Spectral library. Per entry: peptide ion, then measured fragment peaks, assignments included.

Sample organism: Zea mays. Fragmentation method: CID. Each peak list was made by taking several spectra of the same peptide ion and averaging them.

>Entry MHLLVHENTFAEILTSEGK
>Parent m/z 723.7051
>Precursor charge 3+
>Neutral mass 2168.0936
| m/z | relative abundance | annotation |
| :--- | :--- | :--- |
| 269.101 | 46 | b2 |
| 420.206 | 29 | y4 |
| 521.245 | 50 | y5 |
| 529.254 | 29 | b9-H2O 2+ |
| 538.265 | 67 | b9 2+ |
| 598.300 | 28 | y11 2+ |
| 611.798 | 38 | b10 2+ |
| 634.330 | 74 | y6 |
| 647.317 | 57 | b11 2+ |
| 680.017 | 37 | y18 3+ |
| 680.347 | 74 | y18 3+ 13C |
| 711.836 | 100 | b12 2+ |
| 718.026 | 72 | precursor-NH3 3+ |
| 747.414 | 46 | y7 |
| 768.377 | 41 | b13 2+ |
| 783.397 | 26 |  |
| 827.416 | 43 |  |
| 862.434 | 39 |  |
| 862.932 | 49 |  |
| 876.457 | 51 | y8 |
| 894.953 | 39 |  |
| 912.471 | 34 |  |
| 947.492 | 76 | y9 |
| 950.996 | 87 | y17 2+ |
| 964.510 | 24 |  |
| 1094.560 | 31 | y10 |
Probability correct: 99%

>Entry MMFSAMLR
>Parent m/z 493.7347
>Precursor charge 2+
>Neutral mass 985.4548
| m/z | relative abundance | annotation |
| :--- | :--- | :--- |
| 207.109 | 7 |  |
| 235.093 | 9 | a2 |
| 237.084 | 5 |  |
| 251.117 | 7 |  |
| 257.136 | 5 |  |
| 258.100 | 6 |  |
| 262.103 | 7 |  |
| 263.133 | 5 |  |
| 271.168 | 6 |  |
| 289.208 | 7 |  |
| 302.147 | 4 |  |
| 309.186 | 9 |  |
| 381.195 | 4 |  |
| 387.259 | 6 |  |
| 398.215 | 6 |  |
| 410.210 | 4 |  |
| 419.241 | 5 | y3 |
| 421.185 | 5 |  |
| 421.237 | 6 |  |
| 428.205 | 11 | y7 2+ |
| 433.700 | 8 |  |
| 437.239 | 6 |  |
| 444.245 | 7 |  |
| 444.745 | 15 |  |
| 452.711 | 7 |  |
| 453.271 | 4 |  |
| 456.242 | 6 |  |
| 462.091 | 4 |  |
| 472.201 | 4 |  |
| 474.257 | 5 |  |
| 476.782 | 6 |  |
| 484.280 | 4 |  |
| 485.217 | 9 | precursor-NH3 2+ |
| 490.275 | 9 | y4 |
| 516.304 | 8 |  |
| 526.172 | 5 |  |
| 530.334 | 5 |  |
| 532.251 | 5 |  |
| 541.290 | 6 |  |
| 548.320 | 5 |  |
| 549.799 | 10 |  |
| 560.291 | 4 |  |
| 561.311 | 4 |  |
| 568.220 | 7 | b5 |
| 574.609 | 7 |  |
| 577.308 | 34 | y5 |
| 595.309 | 6 |  |
| 605.868 | 6 |  |
| 613.328 | 17 |  |
| 614.321 | 8 |  |
| 623.268 | 6 |  |
| 626.581 | 9 |  |
| 629.410 | 7 |  |
| 630.390 | 5 |  |
| 632.396 | 6 |  |
| 635.315 | 5 |  |
| 651.196 | 7 |  |
| 654.328 | 5 |  |
| 697.442 | 4 |  |
| 698.409 | 5 |  |
| 700.370 | 5 |  |
| 707.339 | 4 | y6-NH3 |
| 708.342 | 6 |  |
| 708.400 | 7 |  |
| 720.388 | 11 |  |
| 721.374 | 5 |  |
| 721.409 | 5 |  |
| 724.368 | 100 | y6 |
| 725.422 | 10 |  |
| 726.366 | 19 |  |
| 726.401 | 35 |  |
| 730.353 | 5 |  |
| 734.345 | 5 |  |
| 742.479 | 10 |  |
| 743.463 | 4 |  |
| 743.906 | 7 |  |
| 744.422 | 10 |  |
| 745.413 | 5 |  |
| 758.460 | 7 |  |
| 759.453 | 7 |  |
| 772.455 | 8 |  |
| 773.431 | 9 |  |
| 782.484 | 5 |  |
| 790.408 | 4 |  |
| 791.439 | 6 |  |
| 815.468 | 10 |  |
| 822.476 | 5 |  |
| 830.363 | 5 |  |
| 839.402 | 5 |  |
| 841.465 | 14 |  |
| 845.495 | 6 |  |
| 855.414 | 35 | y7 |
| 856.506 | 5 |  |
| 873.481 | 16 |  |
| 888.489 | 6 |  |
| 890.437 | 8 |  |
| 895.484 | 6 |  |
| 911.474 | 5 |  |
| 912.519 | 9 |  |
| 983.484 | 4 |  |
Probability correct: 99%